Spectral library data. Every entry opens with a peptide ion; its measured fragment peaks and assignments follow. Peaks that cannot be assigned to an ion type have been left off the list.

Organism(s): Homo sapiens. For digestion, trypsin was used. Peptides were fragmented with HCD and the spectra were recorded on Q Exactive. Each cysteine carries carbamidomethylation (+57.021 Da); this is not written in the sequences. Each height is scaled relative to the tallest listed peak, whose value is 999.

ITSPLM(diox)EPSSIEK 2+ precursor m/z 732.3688
129.102 160 y1-H2O
130.086 165 y1-NH3
147.113 236 y1
157.097 217 int. SP-CO
183.149 421 int. PL-CO
185.092 153 int. SP
187.144 432 a2
197.129 511 b2-H2O
211.144 238 int. PL
215.139 188 b2
258.145 123 y2-H2O
276.155 172 y2
284.160 349 b3-H2O
374.173 206 int. PLM(diox)
389.237 96 y3
461.205 137 int. SPLM(diox)
503.218 150 int. PLM(diox)E
563.302 88 y5
581.787 999 y10²⁺
616.297 290 y11-H2O²⁺
625.304 292 y11²⁺
660.357 747 y6
771.390 142 y7-H2O
789.395 204 y7
952.430 717 y8
1065.512 381 y9
1162.571 510 y10
1249.608 327 y11
1350.650 93 y12
Certainty: 90%

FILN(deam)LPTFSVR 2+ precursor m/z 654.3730
120.081 650 imm F
175.119 114 y1
199.108 25 int. PT
229.117 25 int. LN(deam)
233.165 999 a2
261.160 366 b2
342.200 40 int. ILN(deam)
361.217 23 y3
489.269 40 b4
508.289 31 y4
609.336 31 y5
689.356 26 y6-NH3
706.389 804 y6
802.446 30 y7-NH3
819.473 374 y7
934.503 322 y8
1047.587 451 y9
Certainty: 99%